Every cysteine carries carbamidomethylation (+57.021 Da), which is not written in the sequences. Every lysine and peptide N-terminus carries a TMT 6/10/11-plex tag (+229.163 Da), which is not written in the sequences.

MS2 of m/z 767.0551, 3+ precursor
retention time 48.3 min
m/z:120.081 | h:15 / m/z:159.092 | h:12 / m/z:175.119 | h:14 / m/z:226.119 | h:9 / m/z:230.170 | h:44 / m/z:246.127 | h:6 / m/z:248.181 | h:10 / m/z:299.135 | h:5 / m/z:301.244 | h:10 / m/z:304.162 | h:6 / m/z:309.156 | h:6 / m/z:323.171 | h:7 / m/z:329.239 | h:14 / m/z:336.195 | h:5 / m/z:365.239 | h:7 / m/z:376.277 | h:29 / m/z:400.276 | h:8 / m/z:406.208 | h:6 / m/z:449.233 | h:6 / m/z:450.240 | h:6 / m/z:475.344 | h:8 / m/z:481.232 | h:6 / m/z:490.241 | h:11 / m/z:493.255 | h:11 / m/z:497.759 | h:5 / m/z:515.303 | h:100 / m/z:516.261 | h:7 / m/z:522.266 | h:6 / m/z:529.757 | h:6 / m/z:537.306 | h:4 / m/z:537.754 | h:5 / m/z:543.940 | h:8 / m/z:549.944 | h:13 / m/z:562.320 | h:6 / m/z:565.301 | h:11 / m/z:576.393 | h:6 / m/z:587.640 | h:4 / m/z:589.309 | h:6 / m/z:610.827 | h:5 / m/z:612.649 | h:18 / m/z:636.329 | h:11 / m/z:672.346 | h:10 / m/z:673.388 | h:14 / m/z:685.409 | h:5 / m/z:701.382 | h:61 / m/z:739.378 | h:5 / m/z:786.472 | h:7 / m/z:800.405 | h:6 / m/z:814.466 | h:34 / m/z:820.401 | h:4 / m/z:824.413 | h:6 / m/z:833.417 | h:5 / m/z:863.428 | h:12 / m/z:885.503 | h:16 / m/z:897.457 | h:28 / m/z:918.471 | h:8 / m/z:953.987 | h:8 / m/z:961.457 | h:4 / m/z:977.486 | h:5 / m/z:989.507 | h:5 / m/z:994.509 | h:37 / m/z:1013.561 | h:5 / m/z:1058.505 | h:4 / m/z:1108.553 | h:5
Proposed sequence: VADWLAQNNPPQM[+15.9949]VWER - confident
Formula: C100[13C]4H156N27[15N]O29S
Precursor error: +0.7 ppm
Observed mass: 2298.143 Da
Ion assignments: [(515.303, "b3"), (701.382, "b4"), (230.170, "tag ion"), (994.509, "y8-CH4SO"), (814.466, "b5"), (897.457, "y7-CH4SO"), (885.503, "b6"), (175.119, "y1"), (673.388, "a4"), (329.239, "b1"), (159.092, "imm. W"), (490.241, "y3"), (672.346, "y5-CH4SO"), (301.244, "a1"), (226.119, "internal-PQ"), (400.276, "b2"), (323.171, "internal-PPQ"), (786.472, "a5"), (304.162, "y2"), (800.405, "y6-CH4SO"), (589.309, "y4"), (449.233, "y7-CH4SO^2+"), (481.232, "y7^2+"), (529.757, "y8^2+"), (309.156, "internal-NPP"), (1108.553, "y9-CH4SO"), (497.759, "y8-CH4SO^2+"), (1013.561, "b7"), (1058.505, "y8"), (961.457, "y7")]

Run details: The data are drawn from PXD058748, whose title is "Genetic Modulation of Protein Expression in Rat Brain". This one is from Rattus norvegicus. Whole brain lysed in urea, Lys-C and trypsin digestion, 11-plex or 16-plex TMT labelling, offline basic reversed-phase fractionation, acidic LC-MS/MS on Orbitrap Fusion. Sample details: material: whole brain. Protein digestion was performed with trypsin. Fragmentation by HCD; spectra measured on Orbitrap Fusion.